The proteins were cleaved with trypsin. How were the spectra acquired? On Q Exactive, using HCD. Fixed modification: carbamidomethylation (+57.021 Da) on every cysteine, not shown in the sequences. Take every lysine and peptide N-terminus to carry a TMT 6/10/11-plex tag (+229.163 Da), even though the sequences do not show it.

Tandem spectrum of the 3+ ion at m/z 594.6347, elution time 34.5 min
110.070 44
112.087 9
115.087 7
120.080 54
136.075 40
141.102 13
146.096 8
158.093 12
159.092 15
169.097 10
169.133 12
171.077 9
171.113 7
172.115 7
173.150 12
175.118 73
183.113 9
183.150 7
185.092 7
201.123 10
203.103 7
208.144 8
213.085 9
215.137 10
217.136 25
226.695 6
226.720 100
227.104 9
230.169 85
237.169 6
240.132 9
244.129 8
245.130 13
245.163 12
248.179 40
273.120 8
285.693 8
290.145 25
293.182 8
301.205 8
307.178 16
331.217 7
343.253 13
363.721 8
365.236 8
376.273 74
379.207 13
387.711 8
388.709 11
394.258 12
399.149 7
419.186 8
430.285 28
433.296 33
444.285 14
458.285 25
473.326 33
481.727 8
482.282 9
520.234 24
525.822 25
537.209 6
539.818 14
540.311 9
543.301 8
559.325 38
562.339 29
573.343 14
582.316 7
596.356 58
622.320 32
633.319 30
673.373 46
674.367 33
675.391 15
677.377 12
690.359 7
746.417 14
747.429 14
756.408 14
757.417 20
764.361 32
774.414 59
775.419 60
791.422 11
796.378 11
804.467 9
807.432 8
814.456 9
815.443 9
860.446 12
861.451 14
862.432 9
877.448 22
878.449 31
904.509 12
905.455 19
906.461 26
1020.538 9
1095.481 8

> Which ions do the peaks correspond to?
112.087 imm. R-NH3, 158.093 y1-NH3, 175.118 y1, 230.169 tag ion, 273.120 y2-NH3, 290.145 y2, 331.217 b1, 419.186 y3, 430.285 b2, 520.234 y4, 559.325 b3, 633.319 y5, 673.373 b4, 674.367 b4 isotope, 746.417 a5, 756.408 b5-H2O, 764.361 y6, 774.414 b5, 877.448 y7, 905.455 b6

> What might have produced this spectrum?
TVENTMLMLTEDR
Match confidence: 0.99

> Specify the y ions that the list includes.
y1, y2, y3, y4, y5, y6 and y7.

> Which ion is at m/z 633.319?
m/z 633.319 is assigned as y5, that is, the last 5 residues (LTEDR), charge 1+.